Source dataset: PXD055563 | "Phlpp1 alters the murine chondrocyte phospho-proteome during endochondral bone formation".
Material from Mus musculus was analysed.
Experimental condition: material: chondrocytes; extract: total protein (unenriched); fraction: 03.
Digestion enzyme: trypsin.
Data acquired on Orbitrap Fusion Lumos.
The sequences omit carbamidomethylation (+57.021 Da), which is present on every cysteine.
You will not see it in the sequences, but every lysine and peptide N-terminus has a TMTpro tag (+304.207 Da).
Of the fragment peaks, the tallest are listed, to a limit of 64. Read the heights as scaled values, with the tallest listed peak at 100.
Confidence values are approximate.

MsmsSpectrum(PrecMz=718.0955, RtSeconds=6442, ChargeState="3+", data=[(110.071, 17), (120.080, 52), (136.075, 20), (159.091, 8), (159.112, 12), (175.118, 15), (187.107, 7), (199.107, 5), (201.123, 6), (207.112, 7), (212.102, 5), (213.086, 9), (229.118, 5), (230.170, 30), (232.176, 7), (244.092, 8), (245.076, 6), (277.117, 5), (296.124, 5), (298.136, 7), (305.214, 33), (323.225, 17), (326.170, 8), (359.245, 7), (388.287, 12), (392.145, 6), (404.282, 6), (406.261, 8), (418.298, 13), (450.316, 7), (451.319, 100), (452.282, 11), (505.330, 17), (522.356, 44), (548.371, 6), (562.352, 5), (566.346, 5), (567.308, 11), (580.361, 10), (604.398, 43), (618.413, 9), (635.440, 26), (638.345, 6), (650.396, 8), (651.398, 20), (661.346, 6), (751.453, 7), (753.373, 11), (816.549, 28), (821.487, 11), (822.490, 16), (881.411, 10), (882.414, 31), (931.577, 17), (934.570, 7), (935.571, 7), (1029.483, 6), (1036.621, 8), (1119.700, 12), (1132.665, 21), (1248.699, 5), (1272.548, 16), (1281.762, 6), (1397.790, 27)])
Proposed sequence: TVVLVDQTEDILAK
Posterior probability: 99%
Not ruled out: none
Mods: only the fixed ones; Elemental formula: C84[13C]14H168N18[15N]4O30; Mass error: -0.1 ppm; Bond coverage: 8 of 13; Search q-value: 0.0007; Source protein: Hydroxyacyl-coenzyme A dehydrogenase, mitochondrial (Hadh, Q61425); Protein positions: 52-65; Organism: Mus musculus; Precursor neutral mass: 2151.265 Da; Cleavage: one end was not made by the enzyme; Stretches of unproven order: L4-V5, Q7-I11
Marked peaks: 305.214: intact tag, 406.261: b1, 451.319: y1, 505.330: b2, 522.356: y2, 604.398: b3, 618.413: y3-NH3, 635.440: y3, 816.549: b5, 931.577: b6